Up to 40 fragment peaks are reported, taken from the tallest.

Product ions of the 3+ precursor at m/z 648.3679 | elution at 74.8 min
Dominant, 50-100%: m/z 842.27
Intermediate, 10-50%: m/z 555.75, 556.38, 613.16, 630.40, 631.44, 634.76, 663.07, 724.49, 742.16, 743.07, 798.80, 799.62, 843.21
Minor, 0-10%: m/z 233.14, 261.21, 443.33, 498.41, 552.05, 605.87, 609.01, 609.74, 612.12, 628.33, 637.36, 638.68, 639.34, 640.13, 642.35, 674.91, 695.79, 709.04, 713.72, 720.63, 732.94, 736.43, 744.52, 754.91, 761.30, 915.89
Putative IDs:
1. LFSIGNSVEGRPLWVLR (confidence 0.90)
Molecular formula: C90H143N25O23; Calculated monoisotopic mass: 1942.0789 Da; Matched intensity: 40%; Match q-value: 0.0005; Neutral mass: 1942.082 Da; Residues the ladder does not order: L1-F2, N6-S7, V8-R17
Fragment ions:
y15²⁺ 842.27
y13²⁺ 742.16
y4-NH3 556.38
y14²⁺ 798.80
y10²⁺ 613.16
parent-H2O³⁺ 642.35
b2 261.21
y12²⁺ 713.72
a2 233.14
y13-H2O²⁺ 732.94
b4-H2O 443.33

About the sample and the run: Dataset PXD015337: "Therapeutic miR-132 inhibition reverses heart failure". Taxonomy: Rattus norvegicus. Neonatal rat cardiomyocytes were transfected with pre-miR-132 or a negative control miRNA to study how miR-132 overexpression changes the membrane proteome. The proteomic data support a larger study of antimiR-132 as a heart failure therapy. The sample: material: neonatal rat cardiomyocytes, membrane protein fraction. Cleaved with trypsin. Instrument of acquisition: Orbitrap Fusion Lumos. Fragments were measured at unit resolution, so match them within 0.5 m/z.